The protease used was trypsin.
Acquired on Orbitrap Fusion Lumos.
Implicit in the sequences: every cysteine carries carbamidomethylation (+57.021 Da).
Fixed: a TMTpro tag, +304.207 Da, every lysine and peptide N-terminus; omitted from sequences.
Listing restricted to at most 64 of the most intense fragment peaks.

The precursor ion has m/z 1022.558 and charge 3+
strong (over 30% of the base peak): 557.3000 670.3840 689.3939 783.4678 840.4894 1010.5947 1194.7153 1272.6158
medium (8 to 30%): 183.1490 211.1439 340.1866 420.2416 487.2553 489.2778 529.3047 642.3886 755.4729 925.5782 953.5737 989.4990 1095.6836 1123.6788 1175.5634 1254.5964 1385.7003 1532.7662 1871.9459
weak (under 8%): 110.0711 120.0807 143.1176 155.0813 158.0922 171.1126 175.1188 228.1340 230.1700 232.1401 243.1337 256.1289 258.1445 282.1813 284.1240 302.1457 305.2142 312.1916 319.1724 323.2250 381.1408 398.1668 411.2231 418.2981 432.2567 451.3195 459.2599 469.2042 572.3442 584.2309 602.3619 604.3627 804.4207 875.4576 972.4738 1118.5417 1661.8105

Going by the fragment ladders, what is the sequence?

The 3+ precursor at m/z 1022.558 corresponds to a neutral mass of 3064.652 Da.

Start at 19.018 (water plus a proton) and follow the y series from the C-terminus:
y1 175.1188: +156.1010 = R
y2 232.1401: +57.0213 = G
y3 319.1724: +87.0323 = S
y4 432.2567: +113.0843 = L/I
y5 489.2778: +57.0211 = G
y6 602.3619: +113.0841 = L/I
y7 689.3939: +87.0320 = S
y8 804.4207: +115.0268 = D
y9 875.4576: +71.0369 = A
y10 989.4990: +114.0414 = N
y11 1118.5417: +129.0427 = E
y12 1175.5634: +57.0217 = G
y13 1272.6158: +97.0524 = P
y14 1385.7003: +113.0845 = L/I
y15 1532.7662: +147.0659 = F
y16 1661.8105: +129.0443 = E
y18 1871.9459: +210.1354 = possibly L/I + P
Remainder from the last y ion to MH+: 1193.71 = a stretch of undetermined residues

b series, read from the N-terminus, starting from a proton (1.007):
b1 420.2416: +419.2343 = D with the terminal +304.21
b2 557.3000: +137.0584 = H
b3 670.3840: +113.0840 = L/I
b4 783.4678: +113.0838 = L/I
b5 840.4894: +57.0216 = G
b6 953.5737: +113.0843 = L/I
b7 1010.5947: +57.0210 = G
b8 1123.6788: +113.0841 = L/I
b9 1194.7153: +71.0365 = A

From these steps alone: DHLLGLGLA{210.1354}EFLPGENADSLGLSGR. L is written for L/I.

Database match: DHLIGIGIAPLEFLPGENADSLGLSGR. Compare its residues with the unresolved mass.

210.1354 Da is PL, whose residues add up to 210.137.
Calculated mass 3064.652 Da; observed 3064.652 Da.

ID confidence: 99%
Ion assignments:
110.0711	Imm-H
120.0807	Imm-F
143.1176	internal IG-CO
155.0813	internal PG
158.0922	y1-NH3
171.1126	internal IG
175.1188	y1
183.1490	internal PL-CO
211.1439	internal PL
228.1340	internal GIG
232.1401	y2
243.1337	internal LE
258.1445	internal SLG
282.1813	internal IAP
284.1240	internal PGE
302.1457	y3-NH3
305.2142	cleaved tag
319.1724	y3
340.1866	internal PLE
398.1668	internal PGEN
411.2231	internal APLE
420.2416	b1
432.2567	y4
469.2042	internal PGENA
487.2553	internal PLEF
489.2778	y5
529.3047	a2
557.3000	b2
584.2309	internal PGENAD
602.3619	y6
642.3886	a3
670.3840	b3
689.3939	y7
755.4729	a4
783.4678	b4
804.4207	y8
840.4894	b5
875.4576	y9
925.5782	a6
953.5737	b6
972.4738	y10-NH3
989.4990	y10
1010.5947	b7
1095.6836	a8
1118.5417	y11
1123.6788	b8
1175.5634	y12
1194.7153	b9
1254.5964	y13-H2O
1272.6158	y13
1385.7003	y14
1532.7662	y15
1661.8105	y16
1871.9459	y18